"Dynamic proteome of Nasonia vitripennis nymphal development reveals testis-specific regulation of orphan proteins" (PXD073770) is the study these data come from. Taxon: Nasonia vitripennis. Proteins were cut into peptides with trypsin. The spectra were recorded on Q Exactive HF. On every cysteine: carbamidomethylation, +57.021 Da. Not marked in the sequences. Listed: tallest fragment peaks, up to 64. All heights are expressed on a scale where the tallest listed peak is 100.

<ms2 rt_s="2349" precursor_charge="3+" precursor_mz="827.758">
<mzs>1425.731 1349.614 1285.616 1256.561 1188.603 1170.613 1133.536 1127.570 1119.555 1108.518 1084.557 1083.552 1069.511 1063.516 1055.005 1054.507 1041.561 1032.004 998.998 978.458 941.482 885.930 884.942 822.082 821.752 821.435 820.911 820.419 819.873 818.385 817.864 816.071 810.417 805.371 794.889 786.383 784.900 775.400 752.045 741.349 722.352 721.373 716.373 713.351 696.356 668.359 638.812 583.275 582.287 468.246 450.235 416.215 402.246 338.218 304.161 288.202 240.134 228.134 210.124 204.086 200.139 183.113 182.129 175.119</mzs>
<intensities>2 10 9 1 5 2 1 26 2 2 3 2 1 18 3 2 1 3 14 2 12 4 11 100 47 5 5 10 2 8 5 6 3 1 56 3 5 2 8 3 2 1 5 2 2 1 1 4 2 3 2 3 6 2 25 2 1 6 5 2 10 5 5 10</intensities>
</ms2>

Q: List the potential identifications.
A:
#1 QVKEDIEAHSRPISTCLDQVR | 99%

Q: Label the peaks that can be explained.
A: 822.082 p-NH3(3+) | 821.752 p-H2O(3+) | 1127.570 y_19(2+) | 1063.516 y_18(2+) | 998.998 y_17(2+) | 941.482 y_16(2+) | 884.942 y_15(2+) | 820.419 y_14(2+) | 200.139 a_2 | 175.119 y_1 | 752.045 y_19(3+) | 402.246 y_3 | 228.134 b_2 | 210.124 b_2-H2O | 784.900 y_13(2+) | 1188.603 y_10 | 716.373 y_12(2+) | 583.275 b_5-NH3 | 1032.004 b_18-NH3(2+) | 1055.005 y_18-NH3(2+) | 468.246 b_4-NH3 | 582.287 b_5-H2O | 696.356 b_6-NH3 | 338.218 b_3-H2O | 1054.507 y_18-H2O(2+) | 978.458 y_8 | 638.812 b_11-NH3(2+)